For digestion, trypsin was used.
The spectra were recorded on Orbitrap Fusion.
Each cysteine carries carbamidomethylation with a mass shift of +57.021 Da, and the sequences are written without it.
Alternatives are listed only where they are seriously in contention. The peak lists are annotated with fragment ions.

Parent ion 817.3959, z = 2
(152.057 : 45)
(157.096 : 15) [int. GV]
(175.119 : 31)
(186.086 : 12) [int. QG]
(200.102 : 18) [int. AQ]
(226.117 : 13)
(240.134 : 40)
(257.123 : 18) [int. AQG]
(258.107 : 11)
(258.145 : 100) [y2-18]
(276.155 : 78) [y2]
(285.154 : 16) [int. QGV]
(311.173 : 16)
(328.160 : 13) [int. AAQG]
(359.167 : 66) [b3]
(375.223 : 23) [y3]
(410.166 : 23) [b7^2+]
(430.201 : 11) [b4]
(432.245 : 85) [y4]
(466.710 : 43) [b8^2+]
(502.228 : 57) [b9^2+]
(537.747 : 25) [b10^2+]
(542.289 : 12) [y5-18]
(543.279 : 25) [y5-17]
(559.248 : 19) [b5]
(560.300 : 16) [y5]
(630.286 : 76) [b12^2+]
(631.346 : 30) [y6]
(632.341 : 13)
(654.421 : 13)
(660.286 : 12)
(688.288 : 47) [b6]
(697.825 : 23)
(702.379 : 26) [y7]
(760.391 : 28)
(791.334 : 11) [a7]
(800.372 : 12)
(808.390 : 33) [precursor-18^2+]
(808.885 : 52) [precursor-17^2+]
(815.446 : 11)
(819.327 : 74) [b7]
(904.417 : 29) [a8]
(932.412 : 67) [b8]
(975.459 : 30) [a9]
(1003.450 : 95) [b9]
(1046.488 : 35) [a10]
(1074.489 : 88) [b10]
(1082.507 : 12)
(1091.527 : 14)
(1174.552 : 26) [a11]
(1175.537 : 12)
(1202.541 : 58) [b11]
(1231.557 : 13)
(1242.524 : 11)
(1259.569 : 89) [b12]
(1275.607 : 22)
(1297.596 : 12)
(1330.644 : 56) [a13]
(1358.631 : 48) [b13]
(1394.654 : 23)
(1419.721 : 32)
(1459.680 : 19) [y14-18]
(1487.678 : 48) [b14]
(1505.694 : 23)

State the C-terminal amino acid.
Lysine (K)

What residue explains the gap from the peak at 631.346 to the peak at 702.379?
A gap of 71.033 fits alanine (A), residue mass 71.037.

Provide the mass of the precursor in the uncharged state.
1632.777 Da, which is the difference m/z − 1.00728 multiplied by 2.

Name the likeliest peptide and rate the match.
RSDAEEMLAAQGVEK, secure, 99%